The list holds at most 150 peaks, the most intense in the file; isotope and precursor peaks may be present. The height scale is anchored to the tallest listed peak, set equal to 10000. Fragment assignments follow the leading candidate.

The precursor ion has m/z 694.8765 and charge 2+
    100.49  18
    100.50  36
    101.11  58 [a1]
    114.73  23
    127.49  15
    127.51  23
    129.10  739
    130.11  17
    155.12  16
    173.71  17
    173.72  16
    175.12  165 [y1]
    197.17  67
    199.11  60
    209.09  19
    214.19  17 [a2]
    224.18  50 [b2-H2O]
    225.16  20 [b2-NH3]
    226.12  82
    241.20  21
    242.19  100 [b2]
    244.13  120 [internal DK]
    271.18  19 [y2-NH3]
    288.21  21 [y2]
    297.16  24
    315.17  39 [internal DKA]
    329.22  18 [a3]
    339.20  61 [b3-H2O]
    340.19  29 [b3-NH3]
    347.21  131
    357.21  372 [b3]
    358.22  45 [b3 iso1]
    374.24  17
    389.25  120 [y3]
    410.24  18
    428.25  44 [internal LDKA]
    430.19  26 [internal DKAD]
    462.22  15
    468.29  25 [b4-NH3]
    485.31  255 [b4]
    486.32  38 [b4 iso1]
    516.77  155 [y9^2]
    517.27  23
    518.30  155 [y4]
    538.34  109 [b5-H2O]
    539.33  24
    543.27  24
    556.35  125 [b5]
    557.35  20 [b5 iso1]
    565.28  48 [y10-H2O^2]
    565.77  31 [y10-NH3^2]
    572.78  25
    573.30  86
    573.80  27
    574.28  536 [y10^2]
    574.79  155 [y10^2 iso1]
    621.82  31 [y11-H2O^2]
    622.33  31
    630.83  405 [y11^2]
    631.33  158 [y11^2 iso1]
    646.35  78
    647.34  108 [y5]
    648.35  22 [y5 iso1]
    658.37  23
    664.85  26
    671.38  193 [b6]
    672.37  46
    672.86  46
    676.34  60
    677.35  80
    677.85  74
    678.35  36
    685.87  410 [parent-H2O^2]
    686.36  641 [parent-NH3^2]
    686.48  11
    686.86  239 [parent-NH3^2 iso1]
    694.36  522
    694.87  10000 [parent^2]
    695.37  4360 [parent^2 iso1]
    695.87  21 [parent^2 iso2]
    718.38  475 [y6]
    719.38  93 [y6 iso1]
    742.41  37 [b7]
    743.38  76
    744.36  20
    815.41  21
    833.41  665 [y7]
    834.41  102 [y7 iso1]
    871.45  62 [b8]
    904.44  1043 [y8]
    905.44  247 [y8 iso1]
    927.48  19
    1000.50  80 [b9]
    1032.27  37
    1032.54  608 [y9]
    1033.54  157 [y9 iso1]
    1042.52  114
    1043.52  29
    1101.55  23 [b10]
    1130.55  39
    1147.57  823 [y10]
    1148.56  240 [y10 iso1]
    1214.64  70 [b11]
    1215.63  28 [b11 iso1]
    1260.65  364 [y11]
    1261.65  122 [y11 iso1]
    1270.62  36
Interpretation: KLDKADAEETLR, 99%
Calculated monoisotopic mass: 1387.7307 Da
Precursor mass error: +5.6 ppm
Explained intensity: 89%
Backbone bonds with an ion: 11 of 11
From protein: Hydrogenase assembly chaperone hypC/hupF (hypC, Q72AR8)
Residues whose order the peaks leave open: none

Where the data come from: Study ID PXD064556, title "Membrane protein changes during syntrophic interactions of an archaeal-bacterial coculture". Species listed for the study: Nitratidesulfovibrio vulgaris str. Hildenborough and Methanococcus maripaludis S2. Recorded for this sample: material: whole cells; medium: CCMA medium, anaerobic, 37 °C; time: stationary phase. The protein sample was treated with trypsin for digestion. MS2 spectra: HCD, acquired on Orbitrap Exploris 480.